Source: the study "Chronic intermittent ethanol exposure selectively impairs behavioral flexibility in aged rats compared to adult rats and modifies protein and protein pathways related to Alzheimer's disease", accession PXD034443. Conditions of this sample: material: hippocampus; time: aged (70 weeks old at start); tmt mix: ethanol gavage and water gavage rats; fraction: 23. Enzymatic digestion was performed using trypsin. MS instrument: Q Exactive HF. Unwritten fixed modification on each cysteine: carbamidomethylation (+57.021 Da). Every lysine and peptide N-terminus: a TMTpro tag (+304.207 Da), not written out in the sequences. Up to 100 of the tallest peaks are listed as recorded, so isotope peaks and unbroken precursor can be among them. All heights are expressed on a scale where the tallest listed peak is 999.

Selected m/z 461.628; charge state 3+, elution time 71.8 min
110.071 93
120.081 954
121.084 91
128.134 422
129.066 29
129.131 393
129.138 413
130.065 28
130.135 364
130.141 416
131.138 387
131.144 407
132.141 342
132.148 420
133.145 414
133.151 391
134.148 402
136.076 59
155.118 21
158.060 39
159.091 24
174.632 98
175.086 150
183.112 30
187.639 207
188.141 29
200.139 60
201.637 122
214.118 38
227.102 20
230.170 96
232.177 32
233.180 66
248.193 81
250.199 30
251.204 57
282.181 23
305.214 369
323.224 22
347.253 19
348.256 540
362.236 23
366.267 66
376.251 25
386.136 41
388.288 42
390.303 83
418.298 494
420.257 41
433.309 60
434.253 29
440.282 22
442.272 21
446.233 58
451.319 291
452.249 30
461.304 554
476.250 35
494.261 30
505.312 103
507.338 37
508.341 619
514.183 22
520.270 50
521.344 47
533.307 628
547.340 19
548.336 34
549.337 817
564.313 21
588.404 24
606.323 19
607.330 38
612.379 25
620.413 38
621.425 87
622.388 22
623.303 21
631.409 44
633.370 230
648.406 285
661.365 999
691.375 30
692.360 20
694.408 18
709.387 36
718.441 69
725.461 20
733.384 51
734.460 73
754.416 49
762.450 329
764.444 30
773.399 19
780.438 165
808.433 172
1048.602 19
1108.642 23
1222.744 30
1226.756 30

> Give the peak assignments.
451.319 y1 +K
508.341 y2 +G
621.425 y3 +L
418.298 b1 +L
549.337 b2 +M
648.406 b3 +V
762.450 b4 +N
433.309 y1-H2O
718.441 y4-NH3
390.303 a1
521.344 a2
620.413 a3
734.460 a4
305.214 cleaved tag
128.134 reporter ion
129.131 reporter ion
129.138 reporter ion
130.135 reporter ion
130.141 reporter ion
131.138 reporter ion
131.144 reporter ion
132.141 reporter ion
132.148 reporter ion
133.145 reporter ion
133.151 reporter ion
134.148 reporter ion

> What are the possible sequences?
LMVNLGK (fairly high, 95%)

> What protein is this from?
Isoform 7 of Neurexin-3 (Nrxn3, Q07310-7), residues 749 to 755; it is shared, with other genes numbering 2.